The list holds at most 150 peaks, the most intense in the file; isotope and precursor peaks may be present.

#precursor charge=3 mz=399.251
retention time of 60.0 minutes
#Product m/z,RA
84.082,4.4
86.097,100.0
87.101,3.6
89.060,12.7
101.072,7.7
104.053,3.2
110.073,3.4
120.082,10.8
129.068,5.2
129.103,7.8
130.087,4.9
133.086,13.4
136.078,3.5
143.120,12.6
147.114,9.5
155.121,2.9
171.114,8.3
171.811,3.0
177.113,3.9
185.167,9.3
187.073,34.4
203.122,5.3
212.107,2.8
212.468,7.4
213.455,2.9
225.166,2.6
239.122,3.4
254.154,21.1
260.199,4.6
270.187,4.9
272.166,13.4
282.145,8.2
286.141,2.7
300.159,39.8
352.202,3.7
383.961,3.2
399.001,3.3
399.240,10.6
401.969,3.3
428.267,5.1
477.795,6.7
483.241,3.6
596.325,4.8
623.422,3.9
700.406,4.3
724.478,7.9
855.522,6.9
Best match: AGLVMTHLILK (confident)
Intensity explained: 43%; From protein: Condensin complex subunit 1 (NCAPD2, Q15021); Taxon: Homo sapiens; Observed mass: 1194.731 Da; Residues whose order the peaks leave open: A1-G2, H7-I9
Fragment assignments:
Imm-K-NH3 84.082
Imm-L/I 86.097
Imm-L/I iso1 87.101
a2 101.072
Imm-M 104.053
Imm-H 110.073
b2 129.068
y1-H2O 129.103
y1-NH3 130.087
y1 147.114
y2 260.199
THL internal 352.202
y7++ 428.267
y8++ 477.795
MTHL internal 483.241
y5 623.422
y6 724.478
y7 855.522

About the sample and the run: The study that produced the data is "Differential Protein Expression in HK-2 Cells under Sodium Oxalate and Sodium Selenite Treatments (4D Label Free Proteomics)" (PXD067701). The sample was sourced from Homo sapiens. Sample details: strain: HK-2; material: cells. Protease for the digest: trypsin. Fragmentation: HCD; instrument: Q Exactive.